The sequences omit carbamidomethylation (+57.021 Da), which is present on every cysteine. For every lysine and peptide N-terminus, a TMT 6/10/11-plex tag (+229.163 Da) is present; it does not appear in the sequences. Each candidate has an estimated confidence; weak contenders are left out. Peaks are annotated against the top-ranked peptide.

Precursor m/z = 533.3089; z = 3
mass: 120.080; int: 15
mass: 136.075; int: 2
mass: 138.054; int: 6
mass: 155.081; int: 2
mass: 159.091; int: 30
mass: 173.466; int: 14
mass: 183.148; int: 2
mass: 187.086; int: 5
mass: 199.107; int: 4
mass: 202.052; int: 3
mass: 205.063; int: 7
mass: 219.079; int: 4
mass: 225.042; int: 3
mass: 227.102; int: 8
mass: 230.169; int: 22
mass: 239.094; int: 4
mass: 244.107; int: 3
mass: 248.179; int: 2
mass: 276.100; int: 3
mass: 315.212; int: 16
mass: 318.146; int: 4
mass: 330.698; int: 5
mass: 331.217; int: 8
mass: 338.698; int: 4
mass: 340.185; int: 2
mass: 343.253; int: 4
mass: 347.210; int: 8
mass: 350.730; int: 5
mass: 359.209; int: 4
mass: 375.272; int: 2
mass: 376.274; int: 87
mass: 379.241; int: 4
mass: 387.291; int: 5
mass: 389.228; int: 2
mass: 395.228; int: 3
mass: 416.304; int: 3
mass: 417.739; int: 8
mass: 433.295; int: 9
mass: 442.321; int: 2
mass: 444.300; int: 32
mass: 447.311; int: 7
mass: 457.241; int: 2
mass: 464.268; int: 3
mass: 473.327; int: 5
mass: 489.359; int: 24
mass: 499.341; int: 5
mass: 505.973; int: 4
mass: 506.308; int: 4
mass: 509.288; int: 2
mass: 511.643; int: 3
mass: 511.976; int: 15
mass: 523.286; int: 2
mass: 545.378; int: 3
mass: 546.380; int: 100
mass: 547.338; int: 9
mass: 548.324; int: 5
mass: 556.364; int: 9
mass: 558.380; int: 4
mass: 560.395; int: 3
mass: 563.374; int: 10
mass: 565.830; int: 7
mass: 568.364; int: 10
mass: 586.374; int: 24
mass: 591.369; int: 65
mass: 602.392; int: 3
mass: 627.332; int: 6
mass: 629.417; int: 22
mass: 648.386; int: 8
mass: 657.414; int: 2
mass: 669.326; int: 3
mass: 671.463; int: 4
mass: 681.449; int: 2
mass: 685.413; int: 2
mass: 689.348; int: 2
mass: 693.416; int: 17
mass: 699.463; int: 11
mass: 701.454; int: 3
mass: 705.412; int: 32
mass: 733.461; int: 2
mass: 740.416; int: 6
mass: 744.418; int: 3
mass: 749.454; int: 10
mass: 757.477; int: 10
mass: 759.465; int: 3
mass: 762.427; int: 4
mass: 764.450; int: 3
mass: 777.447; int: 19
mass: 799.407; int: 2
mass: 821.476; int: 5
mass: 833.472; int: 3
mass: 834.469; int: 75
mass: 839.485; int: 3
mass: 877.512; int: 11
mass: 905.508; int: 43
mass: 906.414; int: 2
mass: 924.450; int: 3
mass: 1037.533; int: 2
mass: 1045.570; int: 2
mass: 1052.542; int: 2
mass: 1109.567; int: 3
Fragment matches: 376.274 is y_1 +K, 489.359 is y_2 +L, 546.380 is y_3 +G, 693.416 is y_4 +M[Oxidation], 347.210 is y_4(2+), 764.450 is y_5 +A, 821.476 is y_6 +G, 331.217 is b_1 +T, 444.300 is b_2 +L, 591.369 is b_3 +F, 777.447 is b_4 +W, 834.469 is b_5 +G, 905.508 is b_6 +A, 1052.542 is b_7 +M[Oxidation], 1109.567 is b_8 +G, 629.417 is y_4-CH4SO, 315.212 is y_4-CH4SO(2+), 338.698 is y_4-NH3(2+), 757.477 is y_6-CH4SO, 1045.570 is b_8-CH4SO, 416.304 is a_2, 563.374 is a_3, 749.454 is a_4, 877.512 is a_6, 511.976 is precursor-CH4SO(3+), 205.063 is int. M[Oxidation]G, 219.079 is int. AM[Oxidation], 244.107 is int. WG, 276.100 is int. GAM[Oxidation], 318.146 is int. M[Oxidation]GL, 120.080 is imm F, 159.091 is imm W, 230.169 is intact tag
Possible sequences:
- TLFWGAM[Oxidation]GLK - 99%
PTMs: oxidation on M7
Formula: C70[13C]8H122N14[15N]2O17S
Calculated monoisotopic mass: 1596.9104 Da
Explained intensity: 67%
Bonds covered: 9 of 9
Protein match: AMP-dependent synthetase/ligase domain-containing protein (CTHT_0030170, G0S3P9)
Protein positions: 385-394
Precursor neutral mass: 1596.905 Da
Order not shown by the fragments: none

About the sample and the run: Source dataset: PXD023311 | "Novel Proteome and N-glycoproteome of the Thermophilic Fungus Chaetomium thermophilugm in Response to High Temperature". The sample is from Thermochaetoides thermophila. Experimental condition: strain: CGMCC 3.17990; material: mycelium; medium: CCM medium; time: 3 days growth; temperature: 30, 50 and 55 °C mixed in one TMT set; fraction: 18. Digestion: trypsin. MS2 spectra: HCD, acquired on Q Exactive Plus.